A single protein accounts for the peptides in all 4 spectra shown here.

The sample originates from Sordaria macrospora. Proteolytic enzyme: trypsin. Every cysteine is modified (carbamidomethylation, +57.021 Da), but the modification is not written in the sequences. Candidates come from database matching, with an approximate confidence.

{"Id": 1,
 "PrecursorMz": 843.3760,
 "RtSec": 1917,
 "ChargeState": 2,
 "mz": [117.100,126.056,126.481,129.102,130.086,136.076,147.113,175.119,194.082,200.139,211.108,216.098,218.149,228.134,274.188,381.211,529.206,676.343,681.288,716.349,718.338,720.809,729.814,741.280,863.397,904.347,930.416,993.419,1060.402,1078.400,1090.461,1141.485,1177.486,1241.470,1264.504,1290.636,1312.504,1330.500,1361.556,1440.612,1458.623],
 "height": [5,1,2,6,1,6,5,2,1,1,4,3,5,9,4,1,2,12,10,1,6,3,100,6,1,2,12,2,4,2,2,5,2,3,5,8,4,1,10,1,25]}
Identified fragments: y1-H2O 129.102, y1-NH3 130.086, imm Y 136.076, y1 147.113, a2 200.139, b2-NH3 211.108, y2 218.149, b2 228.134, y3 381.211, int PPSSC 529.206, y12^2 681.288, y6 718.338, y13-H2O^2 720.809, y13^2 729.814, y8 930.416, y9 1090.461, y10 1177.486, y11 1264.504, y12 1361.556, y13-H2O 1440.612, y13 1458.623
Sequence: VQPPSSCPDYSSYAK
Est. probability: 99%

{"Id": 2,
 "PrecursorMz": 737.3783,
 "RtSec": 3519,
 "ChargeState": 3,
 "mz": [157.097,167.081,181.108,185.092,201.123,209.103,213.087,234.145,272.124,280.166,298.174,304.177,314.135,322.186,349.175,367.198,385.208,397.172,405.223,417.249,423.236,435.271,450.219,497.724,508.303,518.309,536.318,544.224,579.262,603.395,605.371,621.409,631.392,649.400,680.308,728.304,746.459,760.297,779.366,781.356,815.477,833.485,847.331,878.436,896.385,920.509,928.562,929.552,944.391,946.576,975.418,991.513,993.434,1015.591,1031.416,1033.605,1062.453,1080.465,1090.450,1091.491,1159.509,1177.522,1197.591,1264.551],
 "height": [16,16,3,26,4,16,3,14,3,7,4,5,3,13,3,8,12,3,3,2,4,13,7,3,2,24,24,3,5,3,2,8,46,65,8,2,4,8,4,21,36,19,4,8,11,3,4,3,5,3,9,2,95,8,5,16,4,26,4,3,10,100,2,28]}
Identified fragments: int PS-CO 157.097, int PS-H2O 167.081, a2 181.108, int PS 185.092, int SL 201.123, b2 209.103, int PN[Deamidated] 213.087, y2 234.145, int SPS 272.124, int LPS-H2O 280.166, int LPS 298.174, b3-H2O 304.177, int PN[Deamidated]T 314.135, b3 322.186, y3 349.175, int PSLS 385.208, int PSPN[Deamidated] 397.172, b8^2 417.249, b4 435.271, y4 450.219, b10-H2O^2 508.303, b5-H2O 518.309, b5 536.318, int PN[Deamidated]TTE 544.224, y5 579.262, a6 621.409, b6-H2O 631.392, b6 649.400, y6 680.308, b7 746.459, y7 781.356, b8-H2O 815.477, b8 833.485, y8 896.385, b9-H2O 928.562, b9 946.576, y9-H2O 975.418, y9 993.434, b10-H2O 1015.591, b10 1033.605, y10-H2O 1062.453, y10 1080.465, y11-H2O 1159.509, y11 1177.522, y12 1264.551
Sequence: HAIITLPSLSPSPN[Deamidated]TTETDSK
Est. probability: 99%

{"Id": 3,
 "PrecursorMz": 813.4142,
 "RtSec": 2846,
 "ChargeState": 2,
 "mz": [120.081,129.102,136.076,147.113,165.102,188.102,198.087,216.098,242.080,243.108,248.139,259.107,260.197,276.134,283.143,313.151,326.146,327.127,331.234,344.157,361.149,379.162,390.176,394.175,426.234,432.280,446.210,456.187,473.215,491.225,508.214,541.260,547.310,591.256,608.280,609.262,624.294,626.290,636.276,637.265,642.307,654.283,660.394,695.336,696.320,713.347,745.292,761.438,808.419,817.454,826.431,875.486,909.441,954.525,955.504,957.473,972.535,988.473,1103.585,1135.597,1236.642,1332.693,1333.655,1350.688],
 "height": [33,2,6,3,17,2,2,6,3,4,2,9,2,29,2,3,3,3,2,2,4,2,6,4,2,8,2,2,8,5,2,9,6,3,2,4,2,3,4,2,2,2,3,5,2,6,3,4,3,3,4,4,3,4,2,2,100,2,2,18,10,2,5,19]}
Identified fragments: imm F 120.081, y1-H2O 129.102, imm Y 136.076, y1 147.113, int NT-CO 188.102, int NT-H2O 198.087, int NT 216.098, int QN 243.108, a2 248.139, b2-NH3 259.107, y2 260.197, b2 276.134, int PNT 313.151, int QNT-H2O 326.146, y3 331.234, int QNT 344.157, int NTY-H2O 361.149, int NTY 379.162, b3 390.176, int PNTL 426.234, y4 432.280, b4-H2O 473.215, b4 491.225, int PNTLD 541.260, y5 547.310, a5 626.290, b5-H2O 636.276, b5-NH3 637.265, int PNTLDT 642.307, b5 654.283, y6 660.394, y7 761.438, y8 875.486, y9-H2O 954.525, y9-NH3 955.504, y9 972.535, y10 1135.597, y11 1236.642, y12-H2O 1332.693, y12-NH3 1333.655, y12 1350.688
Sequence: FQNTYPNTLDTAIK
Est. probability: 99%

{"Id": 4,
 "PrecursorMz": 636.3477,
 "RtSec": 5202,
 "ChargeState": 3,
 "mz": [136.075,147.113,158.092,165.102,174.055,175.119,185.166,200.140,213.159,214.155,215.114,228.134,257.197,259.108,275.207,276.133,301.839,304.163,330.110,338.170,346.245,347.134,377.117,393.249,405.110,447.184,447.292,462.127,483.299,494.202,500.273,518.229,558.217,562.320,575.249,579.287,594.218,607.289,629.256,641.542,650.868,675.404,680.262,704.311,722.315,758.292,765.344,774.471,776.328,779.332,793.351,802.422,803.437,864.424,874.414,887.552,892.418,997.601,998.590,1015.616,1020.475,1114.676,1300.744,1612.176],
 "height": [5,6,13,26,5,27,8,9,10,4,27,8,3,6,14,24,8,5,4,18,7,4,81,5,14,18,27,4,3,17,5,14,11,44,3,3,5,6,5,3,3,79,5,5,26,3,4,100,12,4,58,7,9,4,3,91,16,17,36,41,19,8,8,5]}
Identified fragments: y1 147.113, int IV-CO 185.166, int AK 200.140, int IV 213.159, int VQ 228.134, y2-H2O 257.197, b2-NH3 259.108, y2 275.207, b2 276.133, y3 346.245, int QW[Dioxidation] 347.134, int W[Dioxidation]LD 447.184, y4 447.292, b3 494.202, y5 562.320, int QW[Dioxidation]LD 575.249, b4 607.289, y12^2 650.868, y6 675.404, b5-H2O 704.311, b5 722.315, y7 774.471, b6-NH3 776.328, b6 793.351, a7 864.424, b7-H2O 874.414, y8 887.552, b7 892.418, y9-H2O 997.601, y9-NH3 998.590, y9 1015.616, b8 1020.475, y10 1114.676, y12 1300.744
Sequence: FQW[Dioxidation]LDAVQIVLDTAKK
Est. probability: 90%

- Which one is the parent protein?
  Glycoside hydrolase family 125 protein (SMACR_07631, A0A8S8ZT88).

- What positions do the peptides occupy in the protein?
  VQPPSSCPDYSSYAK (32-46), FQNTYPNTLDTAIK (96-109), FQWLDAVQIVLDTAKK (245-260), HAIITLPSLSPSPNTTETDSK (384-404).

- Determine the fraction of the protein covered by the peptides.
  Residues covered: 66; residues in the protein: 560; coverage: 12%.